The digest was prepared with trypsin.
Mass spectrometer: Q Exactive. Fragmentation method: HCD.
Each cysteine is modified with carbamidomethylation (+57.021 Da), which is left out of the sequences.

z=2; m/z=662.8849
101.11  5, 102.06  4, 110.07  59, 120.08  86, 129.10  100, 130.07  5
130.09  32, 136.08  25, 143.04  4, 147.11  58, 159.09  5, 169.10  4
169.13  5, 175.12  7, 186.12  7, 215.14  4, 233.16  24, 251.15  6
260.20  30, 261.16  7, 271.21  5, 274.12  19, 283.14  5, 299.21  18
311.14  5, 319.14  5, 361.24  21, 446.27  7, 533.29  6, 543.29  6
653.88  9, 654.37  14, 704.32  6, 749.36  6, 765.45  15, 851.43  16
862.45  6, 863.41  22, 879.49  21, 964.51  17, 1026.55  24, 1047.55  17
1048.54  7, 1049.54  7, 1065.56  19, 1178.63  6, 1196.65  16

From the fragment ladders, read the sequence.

Charge 2+ and m/z 662.8849 put the neutral mass of the precursor at 1323.755 Da.

The y ions, taken from the C-terminus, build up from water plus a proton (19.018):
y1 147.11: +128.09 = K
y2 260.20: +113.09 = L/I
y3 361.24: +101.04 = T
y 765.45: +404.21 = a gap of unknown composition
y 879.49: +114.04 = N
y 1026.55: +147.06 = F
y 1196.65: +170.10 = maybe A + V, or G + L/I; order not shown
From: last y ion; to: whole peptide (MH+); difference: 128.11 = K

b series, N-terminal residue first, counted from a proton (1.007):
b2 186.12: +185.11 = maybe G + K; order not shown
b3 299.21: +113.09 = L/I
b4 446.27: +147.06 = F
b 851.43: +405.16 = a gap of unknown composition
b 964.51: +113.08 = L/I
b 1065.56: +101.05 = T
b 1178.63: +113.07 = L/I
The last b ion falls 128.12 short of MH+ minus water, which corresponds to K

From b 186.12, y 1196.65 and the neutral mass: 57.00 = G
From b 851.43, y 765.45 and the neutral mass: 291.11 = maybe Q + Y; order not shown

Putting the steps together: KGLFN{291.11}LTLK. This is not a full sequence. Read L as L or I.

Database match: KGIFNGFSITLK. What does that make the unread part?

The gap of 291.11 is GFS, calculated 291.122.
Peptide mass: 1323.755 Da (calculated).

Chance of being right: 0.99
Peaks accounted for:
101.11 a1
120.08 Imm-F
129.10 y1-H2O
130.09 y1-NH3
147.11 y1
169.10 b2-NH3
186.12 b2
215.14 internal IT
233.16 internal IF-CO
260.20 y2
261.16 internal IF
271.21 a3
299.21 b3
319.14 internal FNG
361.24 y3
446.27 b4
533.29 b10^2
543.29 b5-NH3
653.88 parent-H2O^2
654.37 parent-NH3^2
765.45 y7
851.43 b8
862.45 y8-NH3
879.49 y8
964.51 b9
1026.55 y9
1047.55 b10-H2O
1048.54 b10-NH3
1049.54 b10-NH3 isotope
1065.56 b10
1178.63 b11
1196.65 y11